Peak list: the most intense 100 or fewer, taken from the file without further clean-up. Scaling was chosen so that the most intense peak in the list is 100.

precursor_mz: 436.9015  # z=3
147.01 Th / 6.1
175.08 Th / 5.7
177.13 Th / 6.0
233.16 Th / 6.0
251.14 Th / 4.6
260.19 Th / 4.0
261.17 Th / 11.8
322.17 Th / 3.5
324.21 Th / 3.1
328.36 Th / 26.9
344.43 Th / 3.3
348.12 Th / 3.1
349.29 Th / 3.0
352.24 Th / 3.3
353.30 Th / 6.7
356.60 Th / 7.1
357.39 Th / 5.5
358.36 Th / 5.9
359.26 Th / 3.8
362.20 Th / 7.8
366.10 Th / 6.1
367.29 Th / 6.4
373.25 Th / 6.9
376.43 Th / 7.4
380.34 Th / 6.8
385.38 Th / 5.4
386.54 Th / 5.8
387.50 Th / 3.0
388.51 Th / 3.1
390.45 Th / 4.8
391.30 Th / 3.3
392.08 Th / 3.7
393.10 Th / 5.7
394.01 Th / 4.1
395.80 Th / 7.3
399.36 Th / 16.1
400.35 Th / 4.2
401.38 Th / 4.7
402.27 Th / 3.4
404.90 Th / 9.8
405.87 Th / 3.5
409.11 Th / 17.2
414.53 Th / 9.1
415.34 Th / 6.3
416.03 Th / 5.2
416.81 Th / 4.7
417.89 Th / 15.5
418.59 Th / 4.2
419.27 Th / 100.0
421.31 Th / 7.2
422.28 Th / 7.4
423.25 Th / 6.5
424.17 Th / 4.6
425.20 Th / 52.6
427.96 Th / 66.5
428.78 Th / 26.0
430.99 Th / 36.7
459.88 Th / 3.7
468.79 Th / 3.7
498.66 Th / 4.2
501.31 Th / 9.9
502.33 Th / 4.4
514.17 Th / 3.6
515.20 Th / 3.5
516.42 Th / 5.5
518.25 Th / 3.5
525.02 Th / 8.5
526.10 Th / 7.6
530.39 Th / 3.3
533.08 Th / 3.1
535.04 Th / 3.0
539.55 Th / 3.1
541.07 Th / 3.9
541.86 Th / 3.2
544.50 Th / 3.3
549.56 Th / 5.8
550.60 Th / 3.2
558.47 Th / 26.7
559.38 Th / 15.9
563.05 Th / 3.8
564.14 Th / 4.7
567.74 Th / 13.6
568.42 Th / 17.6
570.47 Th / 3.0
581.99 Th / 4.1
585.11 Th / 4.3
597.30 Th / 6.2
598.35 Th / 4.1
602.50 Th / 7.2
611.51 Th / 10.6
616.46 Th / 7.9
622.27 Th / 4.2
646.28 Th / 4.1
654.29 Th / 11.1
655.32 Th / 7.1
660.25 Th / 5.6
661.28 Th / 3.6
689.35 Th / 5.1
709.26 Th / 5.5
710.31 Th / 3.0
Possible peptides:
#1 SSGHLDGPGGAILK - 0.99
Modifications: none | Chemical formula: C56H93N17O19 | Cleavages seen: 9 of 13 | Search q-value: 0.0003 | Order not fixed by the main ion series: G3-L5, G10-A11, L13-K14
Ions assigned:
m/z 175.08: b2
m/z 260.19: y2
m/z 328.36: y7^2
m/z 373.25: y3
m/z 404.90: b9^2
m/z 414.53: y9^2
m/z 430.99: precursor-18^3
m/z 501.31: y5
m/z 502.33: y5 isotope
m/z 558.47: y6
m/z 567.74: y12^2
m/z 597.30: b6
m/z 611.51: y13^2
m/z 654.29: b7

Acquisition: Conditions of this sample: run type: standard; material: synthetic tryptic peptide pool. MS/MS on Orbitrap Fusion ETD, fragmentation by CID. MS2 resolution: low (0.5 m/z tolerance). No biological sample was used; the peptides were synthesised.